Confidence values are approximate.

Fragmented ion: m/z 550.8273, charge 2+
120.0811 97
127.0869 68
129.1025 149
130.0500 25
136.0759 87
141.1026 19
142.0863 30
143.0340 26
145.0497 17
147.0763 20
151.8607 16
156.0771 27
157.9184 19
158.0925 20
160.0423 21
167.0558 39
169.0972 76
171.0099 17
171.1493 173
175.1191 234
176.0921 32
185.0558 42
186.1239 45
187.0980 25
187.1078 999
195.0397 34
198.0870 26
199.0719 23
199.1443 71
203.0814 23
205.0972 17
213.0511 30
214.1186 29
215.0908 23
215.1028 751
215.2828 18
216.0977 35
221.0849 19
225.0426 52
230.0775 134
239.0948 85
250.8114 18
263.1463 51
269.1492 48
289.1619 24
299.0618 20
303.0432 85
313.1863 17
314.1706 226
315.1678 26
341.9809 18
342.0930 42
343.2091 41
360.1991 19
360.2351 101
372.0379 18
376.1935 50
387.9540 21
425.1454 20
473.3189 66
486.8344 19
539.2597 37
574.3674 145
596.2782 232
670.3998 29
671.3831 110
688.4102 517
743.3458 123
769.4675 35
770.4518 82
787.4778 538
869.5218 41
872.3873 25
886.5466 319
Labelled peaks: 175.1191 [y1 +R], 360.2351 [y3 +GK], 473.3189 [y4 +L], 574.3674 [y5 +T], 688.4102 [y6 +N], 787.4778 [y7 +V], 886.5466 [y8 +V], 215.1028 [b2 +DV], 314.1706 [b3 +V], 158.0925 [y1-NH3], 343.2091 [y3-NH3], 670.3998 [y6-H2O], 671.3831 [y6-NH3], 769.4675 [y7-H2O], 770.4518 [y7-NH3], 869.5218 [y8-NH3], 187.1078 [a2], 171.1493 [int VV-CO], 186.1239 [int GK], 198.0870 [int NT-H2O], 199.1443 [int VV], 214.1186 [int VN], 216.0977 [int NT], 313.1863 [int VVN], 315.1678 [int VNT]
Candidate: DVVVNTLGKR (confidence 99%)
Modifications: none; Calculated mass: 1099.6350 Da; Error: +4.6 ppm; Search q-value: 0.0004; Source protein: Polymeric immunoglobulin receptor (PIGR, P01833); Location: 280-289; Measured neutral mass: 1099.640 Da; Order taken from the database: D1-V2, G8-K9

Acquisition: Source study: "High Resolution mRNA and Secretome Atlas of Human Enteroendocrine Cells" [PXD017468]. This one is from Homo sapiens. The digestion used trypsin. Setup: Q Exactive HF, HCD.